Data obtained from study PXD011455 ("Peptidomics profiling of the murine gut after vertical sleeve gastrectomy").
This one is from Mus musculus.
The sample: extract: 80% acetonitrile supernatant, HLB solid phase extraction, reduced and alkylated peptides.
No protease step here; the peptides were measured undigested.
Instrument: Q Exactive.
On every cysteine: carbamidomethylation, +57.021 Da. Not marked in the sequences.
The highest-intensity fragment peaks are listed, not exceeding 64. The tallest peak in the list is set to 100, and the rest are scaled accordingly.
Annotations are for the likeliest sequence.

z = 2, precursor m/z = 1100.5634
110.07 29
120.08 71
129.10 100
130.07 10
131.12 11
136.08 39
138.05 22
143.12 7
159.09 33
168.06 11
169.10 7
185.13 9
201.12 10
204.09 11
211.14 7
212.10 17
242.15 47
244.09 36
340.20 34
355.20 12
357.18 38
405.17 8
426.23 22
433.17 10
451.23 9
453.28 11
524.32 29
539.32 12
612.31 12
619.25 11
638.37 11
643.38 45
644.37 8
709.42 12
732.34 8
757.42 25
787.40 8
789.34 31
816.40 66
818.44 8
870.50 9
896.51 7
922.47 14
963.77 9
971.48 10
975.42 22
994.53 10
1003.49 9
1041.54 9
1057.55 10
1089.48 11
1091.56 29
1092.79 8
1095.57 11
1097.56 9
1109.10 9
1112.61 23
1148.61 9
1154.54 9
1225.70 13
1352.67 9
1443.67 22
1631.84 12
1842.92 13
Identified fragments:
643.38  y6
757.42  y7
870.50  y8
1112.61  y10
1225.70  y11
922.47  y16(2+)
242.15  b2
357.18  b3
789.34  b7
975.42  b8
971.48  y17-NH3(2+)
1091.56  prec-H2O(2+)
340.20  int. PNK
433.17  int. PDGY
453.28  int. PNKI
524.32  int. PNKIA
619.25  int. PDGYW
732.34  int. PDGYWI
136.08  imm. Y
159.09  imm. W
Hits:
1. IQDPDGYWIEILNPNKIAT, probability 90%
Error: -4.1 ppm
Intensity explained: 40%
Backbone bonds with an ion: 8 of 18
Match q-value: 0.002
Protein: Lactoylglutathione lyase (Glo1, Q9CPU0)
Residues: 164-182
Organism: Mus musculus
Precursor neutral mass: 2199.112 Da